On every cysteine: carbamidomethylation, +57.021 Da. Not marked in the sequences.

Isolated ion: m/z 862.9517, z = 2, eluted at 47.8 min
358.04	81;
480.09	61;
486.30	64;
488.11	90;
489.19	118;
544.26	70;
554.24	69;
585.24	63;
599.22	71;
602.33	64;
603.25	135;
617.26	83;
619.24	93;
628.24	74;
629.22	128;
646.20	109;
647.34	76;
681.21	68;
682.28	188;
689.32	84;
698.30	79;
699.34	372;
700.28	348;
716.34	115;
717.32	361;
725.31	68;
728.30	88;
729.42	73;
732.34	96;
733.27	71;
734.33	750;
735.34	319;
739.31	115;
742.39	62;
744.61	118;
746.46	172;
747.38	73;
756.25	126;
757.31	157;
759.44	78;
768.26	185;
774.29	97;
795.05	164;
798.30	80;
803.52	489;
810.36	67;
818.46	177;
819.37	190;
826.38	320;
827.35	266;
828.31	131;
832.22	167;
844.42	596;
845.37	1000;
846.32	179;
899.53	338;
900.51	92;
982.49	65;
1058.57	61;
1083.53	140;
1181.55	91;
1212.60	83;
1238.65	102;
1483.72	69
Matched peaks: y7 (544.26), y10 +PNA (826.38), y11 +R (982.49), y12 +T (1083.53), y13 +E (1212.60), y16 +GTL (1483.72), y16++ (742.39), b8 (899.53), b11 +PNA (1181.55), b12 +G (1238.65), b15++ +PAG (732.34), b17++ +AA (803.52), b7-H2O (725.31), b8 13C (900.51)
Candidate sequences:
1) IQGTLETRPNAGPAGAAT - very high, 99%
PTMs: none
Molecular formula: C72H121N23O26
Theoretical neutral mass: 1723.8853 Da
Protein: Lipoprotein (MXAN_0235, Q1DFQ7)
Protein's organism: Myxococcus xanthus
Measured neutral mass: 1723.889 Da
Stretches of unproven order: I1-Q2, G3-L5, P9-A11, P13-G15

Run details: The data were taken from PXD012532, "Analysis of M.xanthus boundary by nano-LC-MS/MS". Taxon: Myxococcus xanthus DK 1622. Experimental condition: strain: DK1622; material: colony cells from interaction zone; medium: CTT agar (1.5%); pairing: wild type with wild type (non-boundary); genotype: wild type. Digestion: trypsin. Instrument and fragmentation method: LTQ Orbitrap Velos, CID. Fragment masses are of low resolution, good to about 0.5 m/z.